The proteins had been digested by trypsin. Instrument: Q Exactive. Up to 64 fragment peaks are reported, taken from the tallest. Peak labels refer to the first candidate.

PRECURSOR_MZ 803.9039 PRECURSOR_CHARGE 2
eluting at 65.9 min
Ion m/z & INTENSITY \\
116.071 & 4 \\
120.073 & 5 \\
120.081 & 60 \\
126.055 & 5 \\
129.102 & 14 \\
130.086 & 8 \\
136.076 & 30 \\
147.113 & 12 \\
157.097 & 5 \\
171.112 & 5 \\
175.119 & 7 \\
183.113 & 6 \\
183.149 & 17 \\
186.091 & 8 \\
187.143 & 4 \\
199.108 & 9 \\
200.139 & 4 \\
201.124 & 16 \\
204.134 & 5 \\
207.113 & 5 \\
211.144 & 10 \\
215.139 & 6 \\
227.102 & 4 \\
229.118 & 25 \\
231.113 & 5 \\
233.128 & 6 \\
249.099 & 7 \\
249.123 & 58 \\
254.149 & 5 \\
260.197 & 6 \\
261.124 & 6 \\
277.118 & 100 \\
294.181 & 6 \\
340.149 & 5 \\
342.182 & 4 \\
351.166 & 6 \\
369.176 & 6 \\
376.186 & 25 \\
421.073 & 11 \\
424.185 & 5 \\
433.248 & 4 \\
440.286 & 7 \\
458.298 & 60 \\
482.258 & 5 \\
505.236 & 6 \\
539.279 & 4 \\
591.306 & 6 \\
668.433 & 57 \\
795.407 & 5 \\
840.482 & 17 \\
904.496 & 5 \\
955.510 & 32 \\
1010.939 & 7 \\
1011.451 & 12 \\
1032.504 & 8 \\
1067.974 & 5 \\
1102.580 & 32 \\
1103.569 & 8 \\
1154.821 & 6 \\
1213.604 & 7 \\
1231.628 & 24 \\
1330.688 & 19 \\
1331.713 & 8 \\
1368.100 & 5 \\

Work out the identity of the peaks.
* 147.113 = y1+
* 260.197 = y2+
* 458.298 = y4+
* 668.433 = y6+
* 840.482 = y8+
* 955.510 = y9+
* 1102.580 = y10+
* 1231.628 = y11+
* 1330.688 = y12+
* 277.118 = b2+
* 376.186 = b3+
* 129.102 = y1-H2O+
* 130.086 = y1-NH3+
* 440.286 = y4-H2O+
* 1213.604 = y11-H2O+
* 249.123 = a2+
* 171.112 = PT-CO internal
* 183.149 = PL-CO internal
* 187.143 = TI-CO internal
* 199.108 = PT internal
* 201.124 = EV-CO internal
* 211.144 = PL internal
* 215.139 = TI internal
* 229.118 = EV internal
* 120.081 = imm. F

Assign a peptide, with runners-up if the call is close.
FEVEFDGDPLPTIK
Posterior probability: 0.99

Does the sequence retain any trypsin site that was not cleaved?
No.